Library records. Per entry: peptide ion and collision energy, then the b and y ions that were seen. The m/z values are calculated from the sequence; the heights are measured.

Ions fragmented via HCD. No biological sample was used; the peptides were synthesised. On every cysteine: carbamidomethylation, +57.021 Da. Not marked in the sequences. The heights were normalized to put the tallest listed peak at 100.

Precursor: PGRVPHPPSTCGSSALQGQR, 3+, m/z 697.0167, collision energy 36
MZ 155.08 INT 5 b2; MZ 175.12 INT 12 y1; MZ 311.18 INT 8 b3; MZ 322.68 INT 17 b6²⁺; MZ 360.20 INT 7 y3; MZ 371.21 INT 9 b7²⁺; MZ 410.25 INT 8 b4; MZ 488.26 INT 7 y4;
MZ 601.34 INT 4 y5; MZ 644.36 INT 100 b6; MZ 672.38 INT 4 y6; MZ 674.82 INT 12 y13²⁺; MZ 723.34 INT 67 y14²⁺; MZ 741.42 INT 3 b7; MZ 759.41 INT 9 y7; MZ 846.44 INT 6 y8;
MZ 903.46 INT 16 y9; MZ 1063.49 INT 15 y10; MZ 1164.54 INT 8 y11; MZ 1251.57 INT 7 y12; MZ 1348.63 INT 20 y13

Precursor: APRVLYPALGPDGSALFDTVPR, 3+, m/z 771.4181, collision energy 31
MZ 169.10 INT 18 b2; MZ 175.12 INT 13 y1; MZ 186.12 INT 4 y3²⁺; MZ 272.17 INT 64 y2; MZ 325.20 INT 5 b3; MZ 350.71 INT 5 b6²⁺; MZ 371.24 INT 15 y3; MZ 399.24 INT 23 b7²⁺;
MZ 434.76 INT 15 b8²⁺; MZ 472.29 INT 47 y4; MZ 491.30 INT 10 b9²⁺; MZ 519.81 INT 11 b10²⁺; MZ 537.35 INT 16 b5; MZ 587.31 INT 47 y5; MZ 637.82 INT 69 y12²⁺; MZ 666.33 INT 30 y13²⁺;
MZ 697.88 INT 6 b14²⁺; MZ 700.41 INT 67 b6; MZ 722.88 INT 8 y14²⁺; MZ 733.39 INT 12 b15²⁺; MZ 734.38 INT 100 y6; MZ 789.94 INT 7 b16²⁺; MZ 797.47 INT 7 b7; MZ 806.92 INT 5 y16²⁺;
MZ 847.47 INT 77 y7; MZ 868.50 INT 98 b8; MZ 918.50 INT 48 y8; MZ 981.59 INT 91 b9; MZ 1005.54 INT 24 y9; MZ 1038.61 INT 85 b10; MZ 1062.56 INT 40 y10; MZ 1177.58 INT 23 y11;
MZ 1274.64 INT 43 y12; MZ 1331.66 INT 41 y13; MZ 1444.74 INT 8 y14

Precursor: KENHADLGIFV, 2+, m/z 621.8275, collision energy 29
MZ 118.09 INT 8 y1; MZ 258.14 INT 1 b2; MZ 265.15 INT 100 y2; MZ 348.16 INT 3 b6²⁺; MZ 378.24 INT 1 y3; MZ 404.70 INT 2 b7²⁺; MZ 433.21 INT 32 b8²⁺; MZ 489.75 INT 61 b9²⁺;
MZ 509.25 INT 4 b4; MZ 563.29 INT 35 b10²⁺; MZ 580.28 INT 4 b5; MZ 663.37 INT 1 y6; MZ 695.31 INT 6 b6; MZ 808.39 INT 10 b7; MZ 865.42 INT 39 b8; MZ 978.50 INT 95 b9;
MZ 1125.57 INT 8 b10

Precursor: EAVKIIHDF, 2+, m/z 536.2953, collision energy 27
MZ 166.09 INT 98 y1; MZ 201.09 INT 21 b2; MZ 281.11 INT 100 y2; MZ 300.16 INT 8 b3; MZ 386.72 INT 5 y6²⁺; MZ 396.24 INT 13 b7²⁺; MZ 418.17 INT 28 y3; MZ 428.25 INT 2 b4;
MZ 436.26 INT 15 y7²⁺; MZ 453.76 INT 55 b8²⁺; MZ 471.77 INT 15 y8²⁺; MZ 531.26 INT 14 y4; MZ 541.33 INT 7 b5; MZ 644.34 INT 18 y5; MZ 654.42 INT 11 b6; MZ 772.44 INT 26 y6;
MZ 791.48 INT 13 b7; MZ 871.50 INT 14 y7; MZ 906.50 INT 2 b8

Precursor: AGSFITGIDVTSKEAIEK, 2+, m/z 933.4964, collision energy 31
MZ 147.11 INT 25 y1; MZ 216.10 INT 33 b3; MZ 276.16 INT 48 y2; MZ 363.17 INT 81 b4; MZ 389.24 INT 23 y3; MZ 460.28 INT 26 y4; MZ 476.25 INT 33 b5; MZ 560.30 INT 12 y10²⁺;
MZ 577.30 INT 26 b6; MZ 589.32 INT 24 y5; MZ 634.32 INT 24 b7; MZ 645.35 INT 14 y12²⁺; MZ 695.87 INT 42 y13²⁺; MZ 717.41 INT 15 y6; MZ 747.40 INT 18 b8; MZ 752.42 INT 22 y14²⁺;
MZ 804.45 INT 34 y7; MZ 825.95 INT 4 y15²⁺; MZ 862.43 INT 15 b9; MZ 869.47 INT 14 y16²⁺; MZ 905.49 INT 53 y8; MZ 1004.56 INT 37 y9; MZ 1119.59 INT 94 y10; MZ 1232.67 INT 30 y11;
MZ 1289.69 INT 93 y12; MZ 1390.74 INT 100 y13; MZ 1503.83 INT 15 y14

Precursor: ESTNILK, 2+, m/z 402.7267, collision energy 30
MZ 147.11 INT 100 y1; MZ 217.08 INT 6 b2; MZ 260.20 INT 93 y2; MZ 294.69 INT 4 y5²⁺; MZ 373.28 INT 26 y3; MZ 487.32 INT 36 y4; MZ 588.37 INT 36 y5; MZ 675.40 INT 17 y6

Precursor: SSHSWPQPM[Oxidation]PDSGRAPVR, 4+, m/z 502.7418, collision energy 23
MZ 175.12 INT 2 y1; MZ 312.13 INT 1 b3; MZ 318.84 INT 2 y9³⁺; MZ 341.65 INT 6 b6²⁺; MZ 371.72 INT 4 y7²⁺; MZ 399.16 INT 2 b4; MZ 400.20 INT 44 y11³⁺; MZ 405.68 INT 18 b7²⁺;
MZ 429.23 INT 1 y8²⁺; MZ 454.21 INT 3 b8²⁺; MZ 475.24 INT 5 y13³⁺; MZ 477.76 INT 38 y9²⁺; MZ 527.72 INT 3 b9²⁺; MZ 551.28 INT 3 y10²⁺; MZ 578.93 INT 6 b16³⁺; MZ 585.24 INT 10 b5;
MZ 599.80 INT 100 y11²⁺; MZ 663.83 INT 1 y12²⁺; MZ 682.29 INT 3 b6; MZ 810.35 INT 11 b7

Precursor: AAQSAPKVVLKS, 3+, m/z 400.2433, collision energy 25
MZ 106.05 INT 7 y1; MZ 143.08 INT 60 b2; MZ 234.14 INT 26 y2; MZ 271.14 INT 8 b3; MZ 273.19 INT 2 y5²⁺; MZ 337.23 INT 1 y6²⁺; MZ 347.23 INT 17 y3; MZ 358.17 INT 2 b4;
MZ 385.76 INT 39 y7²⁺; MZ 421.28 INT 17 y8²⁺; MZ 446.30 INT 12 y4; MZ 464.79 INT 72 y9²⁺; MZ 483.29 INT 2 b10²⁺; MZ 528.82 INT 100 y10²⁺; MZ 545.37 INT 9 y5; MZ 564.34 INT 88 y11²⁺;
MZ 673.46 INT 3 y6; MZ 753.43 INT 4 b8; MZ 770.51 INT 24 y7; MZ 841.55 INT 9 y8; MZ 852.49 INT 3 b9; MZ 928.58 INT 13 y9